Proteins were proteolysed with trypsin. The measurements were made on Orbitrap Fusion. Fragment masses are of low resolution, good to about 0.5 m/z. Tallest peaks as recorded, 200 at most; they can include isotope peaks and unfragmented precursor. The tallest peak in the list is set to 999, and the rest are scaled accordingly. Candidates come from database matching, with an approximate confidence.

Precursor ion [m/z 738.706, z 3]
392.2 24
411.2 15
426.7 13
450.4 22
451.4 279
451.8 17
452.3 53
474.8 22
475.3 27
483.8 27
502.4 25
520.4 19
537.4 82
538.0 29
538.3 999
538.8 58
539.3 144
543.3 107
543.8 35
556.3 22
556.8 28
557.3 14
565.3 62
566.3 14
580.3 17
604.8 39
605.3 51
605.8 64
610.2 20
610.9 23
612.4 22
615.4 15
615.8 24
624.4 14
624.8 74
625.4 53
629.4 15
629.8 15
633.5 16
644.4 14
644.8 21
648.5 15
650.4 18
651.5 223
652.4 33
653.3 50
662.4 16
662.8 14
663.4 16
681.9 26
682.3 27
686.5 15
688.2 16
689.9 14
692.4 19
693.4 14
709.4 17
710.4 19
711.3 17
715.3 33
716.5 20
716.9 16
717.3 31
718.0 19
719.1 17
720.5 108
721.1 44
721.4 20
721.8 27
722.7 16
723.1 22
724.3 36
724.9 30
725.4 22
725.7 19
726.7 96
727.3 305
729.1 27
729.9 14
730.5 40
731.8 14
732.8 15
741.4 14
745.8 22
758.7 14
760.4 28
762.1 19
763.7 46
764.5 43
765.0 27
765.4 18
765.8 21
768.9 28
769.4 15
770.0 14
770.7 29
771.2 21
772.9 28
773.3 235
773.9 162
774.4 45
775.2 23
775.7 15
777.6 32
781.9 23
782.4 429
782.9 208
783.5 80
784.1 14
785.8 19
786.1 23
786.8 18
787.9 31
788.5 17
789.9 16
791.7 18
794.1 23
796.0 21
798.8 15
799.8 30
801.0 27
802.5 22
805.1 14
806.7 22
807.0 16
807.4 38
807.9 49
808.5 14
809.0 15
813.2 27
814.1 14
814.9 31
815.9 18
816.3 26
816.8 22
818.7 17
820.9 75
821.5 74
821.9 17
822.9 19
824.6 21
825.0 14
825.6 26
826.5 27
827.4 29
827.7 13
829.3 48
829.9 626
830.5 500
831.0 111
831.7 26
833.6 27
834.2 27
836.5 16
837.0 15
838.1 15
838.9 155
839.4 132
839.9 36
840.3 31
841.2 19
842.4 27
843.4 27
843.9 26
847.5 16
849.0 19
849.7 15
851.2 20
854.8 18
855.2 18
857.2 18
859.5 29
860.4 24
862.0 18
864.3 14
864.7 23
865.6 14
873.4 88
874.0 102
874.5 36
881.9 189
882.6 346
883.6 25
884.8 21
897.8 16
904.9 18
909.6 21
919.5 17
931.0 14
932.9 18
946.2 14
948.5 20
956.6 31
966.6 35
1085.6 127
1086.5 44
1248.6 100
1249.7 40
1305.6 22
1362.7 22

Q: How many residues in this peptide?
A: 14 amino acid residues.

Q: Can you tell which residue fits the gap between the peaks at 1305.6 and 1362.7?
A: Difference 57.1, in line with glycine (G) (residue mass 57.0).

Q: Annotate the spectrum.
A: 451.4 -> y1+ +K[TMTpro] | 538.3 -> y2+ +S | 651.5 -> y3+ +L | 909.6 -> y6+ +GNS | 966.6 -> y7+ +G | 881.9 -> y13++ | 612.4 -> b2+ +[TMTpro]-FC[Carbamidomethyl] | 842.4 -> b4+ +ET | 1085.6 -> b6+ +NE | 543.3 -> b6++ | 1248.6 -> b7+ +Y | 1305.6 -> b8+ +G | 1362.7 -> b9+ +G | 782.4 -> b11++ +NS | 838.9 -> b12++ +L | 882.6 -> b13++ +S | 720.5 -> y4-H2O+ | 773.3 -> b11-H2O++ | 829.9 -> b12-H2O++ | 652.4 -> y3+ isotope | 1086.5 -> b6+ isotope | 1249.7 -> b7+ isotope

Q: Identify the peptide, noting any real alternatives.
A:
  [TMTpro]-FC[Carbamidomethyl]ETNEYGGNSLSK[TMTpro] (confidence 0.99)